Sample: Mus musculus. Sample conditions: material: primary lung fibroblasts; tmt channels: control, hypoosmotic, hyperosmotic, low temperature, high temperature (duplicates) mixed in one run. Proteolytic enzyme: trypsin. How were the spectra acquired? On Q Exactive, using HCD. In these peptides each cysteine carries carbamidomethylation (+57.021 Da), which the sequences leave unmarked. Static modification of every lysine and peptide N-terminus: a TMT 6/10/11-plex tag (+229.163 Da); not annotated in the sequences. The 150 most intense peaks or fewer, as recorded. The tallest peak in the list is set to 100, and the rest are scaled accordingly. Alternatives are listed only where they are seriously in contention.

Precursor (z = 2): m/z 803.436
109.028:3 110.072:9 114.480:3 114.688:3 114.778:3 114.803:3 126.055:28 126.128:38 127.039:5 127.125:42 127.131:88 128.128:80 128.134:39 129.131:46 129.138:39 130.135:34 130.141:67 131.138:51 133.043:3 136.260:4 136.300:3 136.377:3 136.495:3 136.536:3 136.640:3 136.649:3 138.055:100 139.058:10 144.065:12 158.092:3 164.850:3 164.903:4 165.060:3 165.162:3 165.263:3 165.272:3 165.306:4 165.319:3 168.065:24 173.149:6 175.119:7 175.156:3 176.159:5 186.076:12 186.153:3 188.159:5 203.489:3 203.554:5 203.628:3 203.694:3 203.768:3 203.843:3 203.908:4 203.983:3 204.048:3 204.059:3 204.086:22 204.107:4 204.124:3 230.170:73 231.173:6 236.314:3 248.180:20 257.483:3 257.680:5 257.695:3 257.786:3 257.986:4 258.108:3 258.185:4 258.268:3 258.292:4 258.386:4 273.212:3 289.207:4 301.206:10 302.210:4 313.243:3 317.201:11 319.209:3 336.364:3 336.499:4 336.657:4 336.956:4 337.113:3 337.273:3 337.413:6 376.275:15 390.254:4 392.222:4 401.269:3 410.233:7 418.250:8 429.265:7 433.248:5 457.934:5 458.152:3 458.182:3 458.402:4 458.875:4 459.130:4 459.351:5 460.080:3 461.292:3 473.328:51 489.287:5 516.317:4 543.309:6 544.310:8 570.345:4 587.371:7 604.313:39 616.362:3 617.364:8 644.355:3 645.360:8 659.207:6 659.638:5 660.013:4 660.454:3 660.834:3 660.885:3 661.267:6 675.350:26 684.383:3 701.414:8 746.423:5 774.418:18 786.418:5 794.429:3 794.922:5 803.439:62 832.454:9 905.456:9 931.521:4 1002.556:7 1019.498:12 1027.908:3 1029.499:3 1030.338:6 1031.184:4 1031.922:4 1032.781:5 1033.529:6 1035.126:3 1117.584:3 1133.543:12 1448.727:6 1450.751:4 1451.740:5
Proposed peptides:
#1 STADAVMNNPK | secure, 99%
PTMs: only the fixed ones
Calculated monoisotopic mass: 1604.8598 Da
Share of listed intensity explained: 59%
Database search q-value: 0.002
Protein's organism: Bos taurus
Neutral mass: 1604.857 Da
Termini: one end was not made by the enzyme
Residues whose order the peaks leave open: none
What each peak is: 376.275 y1, 473.328 y2, 587.371 y3, 701.414 y4, 832.454 y5, 931.521 y6, 1002.556 y7, 1117.584 y8, 317.201 b1, 418.250 b2, 489.287 b3, 604.313 b4, 675.350 b5, 774.418 b6, 905.456 b7, 1019.498 b8, 1133.543 b9, 570.345 y3-NH3, 684.383 y4-NH3, 289.207 a1, 390.254 a2, 461.292 a3, 746.423 a6, 794.429 p-H2O++, 794.922 p-NH3++, 803.439 p++, 258.108 int ADA, 230.170 tag ion, 126.128 reporter ion, 127.125 reporter ion, 127.131 reporter ion, 128.128 reporter ion, 128.134 reporter ion, 129.131 reporter ion, 129.138 reporter ion, 130.135 reporter ion, 130.141 reporter ion, 131.138 reporter ion, 231.173 tag ion iso1